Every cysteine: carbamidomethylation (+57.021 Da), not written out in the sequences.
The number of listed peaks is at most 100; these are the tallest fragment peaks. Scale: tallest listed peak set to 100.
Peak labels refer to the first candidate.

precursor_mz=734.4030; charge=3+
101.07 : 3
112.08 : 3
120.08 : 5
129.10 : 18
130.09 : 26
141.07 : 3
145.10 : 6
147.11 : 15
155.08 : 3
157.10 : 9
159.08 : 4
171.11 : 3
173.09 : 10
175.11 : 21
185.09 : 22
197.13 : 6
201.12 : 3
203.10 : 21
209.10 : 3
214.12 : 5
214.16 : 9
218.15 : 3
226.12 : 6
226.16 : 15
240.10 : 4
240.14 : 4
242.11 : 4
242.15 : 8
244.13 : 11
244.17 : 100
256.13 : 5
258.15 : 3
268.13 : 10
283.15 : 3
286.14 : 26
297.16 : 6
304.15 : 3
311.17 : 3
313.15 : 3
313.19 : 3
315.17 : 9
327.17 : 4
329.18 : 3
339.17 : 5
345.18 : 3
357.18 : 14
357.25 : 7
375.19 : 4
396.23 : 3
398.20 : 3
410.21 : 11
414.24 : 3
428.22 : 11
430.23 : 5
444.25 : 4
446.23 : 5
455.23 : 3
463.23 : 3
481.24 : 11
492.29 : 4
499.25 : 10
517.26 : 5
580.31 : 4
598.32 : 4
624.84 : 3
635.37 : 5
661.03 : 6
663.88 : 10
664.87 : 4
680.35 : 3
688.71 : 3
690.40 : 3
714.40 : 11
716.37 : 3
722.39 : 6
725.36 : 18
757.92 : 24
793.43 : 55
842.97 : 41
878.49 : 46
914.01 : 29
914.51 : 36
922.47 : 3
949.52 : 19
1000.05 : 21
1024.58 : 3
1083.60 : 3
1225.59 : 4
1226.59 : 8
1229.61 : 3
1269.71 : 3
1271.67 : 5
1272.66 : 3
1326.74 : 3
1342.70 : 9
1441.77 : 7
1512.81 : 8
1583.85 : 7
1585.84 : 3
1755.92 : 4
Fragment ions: y1 (147.11), y2 (244.17), y3 (357.25), y12 (1269.71), y12^2 (635.37), y13 (1326.74), y13^2 (663.88), y14^2 (714.40), y15^2 (757.92), y16^2 (793.43), y17^2 (842.97), y18^2 (878.49), y19^2 (914.01), y20^2 (949.52), y21^2 (1000.05), b2 (203.10), b3 (304.15), b4 (375.19), b5 (446.23), b6 (517.26), b15^2 (680.35), y1-H2O (129.10), y1-NH3 (130.09), y2-H2O (226.16), b2-H2O (185.09), b3-H2O (286.14), b4-H2O (357.18), b5-H2O (428.22), b6-H2O (499.25), b7-H2O (598.32), a2 (175.11), AS-H2O internal (141.07), TA-CO internal (145.10), GP internal (155.08), AS internal (159.08), AV internal (171.11), TA internal (173.09), AAA internal (214.12), TAA-H2O internal (226.12), VAS-H2O internal (240.14), GPS internal (242.11), AAV internal (242.15), TAA internal (244.13), TGP internal (256.13), VAS internal (258.15), AAAV internal (313.19), TAAA internal (315.17), AVAS internal (329.18), TTAA internal (345.18), y19^2 M+1 (914.51)
What it could be:
- TTTAAAVASTGPSSRSPSTLLPK | near certain
Modified residues: none
Molecular formula: C93H161N27O34
Mass error: +7.8 ppm
Matched intensity: 74%
Protein match: Microtubule-associated protein 4 (MAP4, P27816)
Organism: Homo sapiens
Residues the ladder does not order: P12-R15, S16-L20

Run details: Organism: Homo sapiens. Peptides were generated by digestion with trypsin. Fragmentation = HCD.